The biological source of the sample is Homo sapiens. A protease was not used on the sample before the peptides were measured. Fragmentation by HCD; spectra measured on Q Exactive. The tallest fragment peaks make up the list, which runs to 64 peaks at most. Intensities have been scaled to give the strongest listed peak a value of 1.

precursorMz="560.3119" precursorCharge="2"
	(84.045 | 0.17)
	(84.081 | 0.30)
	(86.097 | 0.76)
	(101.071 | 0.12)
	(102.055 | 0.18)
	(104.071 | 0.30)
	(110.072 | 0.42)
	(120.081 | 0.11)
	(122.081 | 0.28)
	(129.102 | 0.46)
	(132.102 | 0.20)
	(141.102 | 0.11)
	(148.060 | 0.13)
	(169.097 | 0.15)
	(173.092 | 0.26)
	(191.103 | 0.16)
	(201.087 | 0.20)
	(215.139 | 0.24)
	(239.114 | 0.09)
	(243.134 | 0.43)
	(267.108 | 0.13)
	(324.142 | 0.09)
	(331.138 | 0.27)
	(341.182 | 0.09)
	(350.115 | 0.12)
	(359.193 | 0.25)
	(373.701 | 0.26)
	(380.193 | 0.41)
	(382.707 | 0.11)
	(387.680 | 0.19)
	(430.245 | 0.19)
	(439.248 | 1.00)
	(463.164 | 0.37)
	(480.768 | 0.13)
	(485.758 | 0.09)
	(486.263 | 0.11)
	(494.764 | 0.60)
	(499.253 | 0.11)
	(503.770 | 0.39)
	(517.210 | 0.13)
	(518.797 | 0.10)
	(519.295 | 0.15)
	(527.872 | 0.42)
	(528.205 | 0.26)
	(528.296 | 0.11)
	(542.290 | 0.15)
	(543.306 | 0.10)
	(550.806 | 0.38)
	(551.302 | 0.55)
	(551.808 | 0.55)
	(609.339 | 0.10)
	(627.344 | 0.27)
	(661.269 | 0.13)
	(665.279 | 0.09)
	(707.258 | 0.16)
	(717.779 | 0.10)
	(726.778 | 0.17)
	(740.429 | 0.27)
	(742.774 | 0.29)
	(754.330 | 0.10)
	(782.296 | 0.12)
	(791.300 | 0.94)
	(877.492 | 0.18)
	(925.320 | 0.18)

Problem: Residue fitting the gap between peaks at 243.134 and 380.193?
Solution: The difference is 137.059, which corresponds to histidine (H), residue mass 137.059.

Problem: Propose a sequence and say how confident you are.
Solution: LEHIKTHEL
Confidence: confident, 99%
Could also be: none found

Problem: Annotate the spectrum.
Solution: 84.045 = imm(E-H2O); 84.081 = imm(K-NH3); 86.097 = imm(L/I); 102.055 = imm(E); 110.072 = imm(H); 132.102 = y1; 215.139 = a2; 239.114 = int. TH; 243.134 = b2; 267.108 = int. EH; 380.193 = b3; 430.245 = b7²⁺; 439.248 = y7²⁺; 485.758 = b8-H2O²⁺; 486.263 = b8-H2O²⁺ M+1; 494.764 = b8²⁺; 499.253 = y4; 503.770 = y8²⁺; 551.302 = prec-H2O²⁺; 551.808 = prec-H2O²⁺ M+1; 609.339 = y5-H2O; 627.344 = y5; 740.429 = y6; 877.492 = y7

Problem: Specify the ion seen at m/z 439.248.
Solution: At m/z 439.248: y7²⁺, corresponding to the last 7 residues (HIKTHEL), charge 2+.

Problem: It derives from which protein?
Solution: Tyrosine-protein kinase CSK (CSK, P41240), residues 440 to 448.